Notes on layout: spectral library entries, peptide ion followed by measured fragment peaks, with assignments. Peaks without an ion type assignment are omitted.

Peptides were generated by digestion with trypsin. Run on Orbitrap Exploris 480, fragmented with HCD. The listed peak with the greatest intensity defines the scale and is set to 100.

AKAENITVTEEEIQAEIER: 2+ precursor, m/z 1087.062
-----
[1346.649, 100] (y11)
[1546.767, 82] (y13)
[1078.549, 51] (p-NH3++)
[627.346, 48] (b6)
[1445.715, 41] (y12)
[827.468, 37] (b8)
[1245.595, 31] (y10)
[1078.058, 25] (p-H2O++)
[610.323, 25] (b6-NH3)
[1116.555, 24] (y9)
[745.382, 23] (y6)
[400.220, 23] (b4)
[728.391, 20] (b7)
[617.329, 17] (y5)
[200.138, 17] (b2)
[987.497, 17] (y8)
[858.475, 17] (y7)
[417.249, 15] (y3)
[1774.922, 14] (y15 13C)
[599.355, 14] (a6)
[497.241, 14] (b5-NH3)
[175.120, 13] (y1)
[1773.919, 12] (y15)
[928.518, 11] (b9)
[315.131, 10] (AEN internal)
[514.269, 10] (b5)
[428.219, 9] (AENI internal)
[357.180, 9] (ENI internal)
[546.292, 9] (y4)
-----
Reliability: strong

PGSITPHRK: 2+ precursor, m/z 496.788
-----
[537.328, 100] (y4)
[895.516, 77] (y8)
[638.376, 76] (y5)
[242.115, 37] (b3)
[838.495, 37] (y7)
[155.082, 31] (b2)
[327.204, 24] (a4)
[751.460, 21] (y6)
[448.261, 18] (y8++)
[224.104, 14] (b3-H2O)
[438.239, 14] (b5-H2O)
[127.087, 13] (a2)
[410.745, 12] (y7-H2O++)
[337.189, 11] (b4-H2O)
[355.198, 10] (b4)
[419.751, 10] (y7++)
[423.736, 10] (b8++)
[456.245, 6] (b5)
[440.274, 6] (y3)
[129.103, 6] (y1-H2O)
[878.496, 6] (y8-NH3)
[319.693, 6] (y5++)
[303.215, 5] (y2)
[411.239, 5] (y7-NH3++)
[520.305, 5] (y4-NH3)
[147.114, 5] (y1)
[877.499, 5] (y8-H2O)
[621.355, 4] (y5-NH3)
[672.354, 4] (b7-H2O)
[428.253, 4] (a5)
[269.168, 4] (y4++)
[112.088, 4] (Imm-R-NH3)
-----
Reliability: very strong

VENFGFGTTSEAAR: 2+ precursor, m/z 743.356
-----
[120.081, 100] (Imm-F)
[996.483, 71] (y10)
[792.394, 68] (y8)
[939.456, 30] (y9)
[229.120, 26] (b2)
[735.370, 25] (y7)
[175.120, 22] (y1)
[201.125, 19] (a2)
[343.162, 19] (b3)
[1144.557, 16] (y11 13C)
[774.377, 15] (y8-H2O)
[1143.553, 14] (y11)
[102.055, 13] (Imm-E)
[1257.598, 12] (y12)
[634.316, 11] (y6)
[262.121, 11] (GFG internal)
[306.145, 10] (FGT internal)
-----
Reliability: very strong

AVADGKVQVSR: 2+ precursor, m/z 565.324
-----
[959.531, 100] (y9)
[480.270, 90] (y9++)
[143.119, 79] (a2)
[588.350, 53] (y5)
[171.114, 51] (b2)
[773.467, 46] (y7)
[888.496, 38] (y8)
[387.237, 28] (y7++)
[444.752, 24] (y8++)
[489.281, 24] (y4)
[529.804, 22] (y10++)
[556.321, 14] (p-H2O++)
[175.120, 11] (y1)
[716.442, 11] (y6)
[471.267, 10] (y4-H2O)
[186.126, 10] (GK internal)
[242.152, 9] (b3)
[262.154, 8] (y2)
[361.222, 8] (y3)
[641.366, 5] (b7)
[942.513, 5] (y9-NH3)
[301.155, 5] (DGK internal)
[358.727, 5] (y6++)
[472.256, 4] (y4-NH3)
[542.294, 4] (b6)
[871.477, 4] (y8-NH3)
[357.183, 3] (b4)
[187.073, 2] (AD internal)
-----
Reliability: very strong

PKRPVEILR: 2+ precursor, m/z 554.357
-----
[545.846, 100] (p-NH3++)
[726.454, 98] (y6)
[175.119, 69] (y1)
[933.599, 42] (b8)
[382.257, 29] (b3)
[707.428, 24] (b6)
[441.785, 20] (y7++)
[820.517, 17] (b7)
[467.305, 16] (b8++)
[865.535, 15] (y7-NH3)
[410.760, 14] (b7++)
[226.158, 13] (b2)
[401.292, 12] (y3)
[158.094, 11] (y1-NH3)
[497.323, 11] (y8-NH3++)
[112.087, 10] (Imm-R-NH3)
[365.235, 7] (b3-NH3)
[288.206, 7] (y2)
-----
Reliability: very strong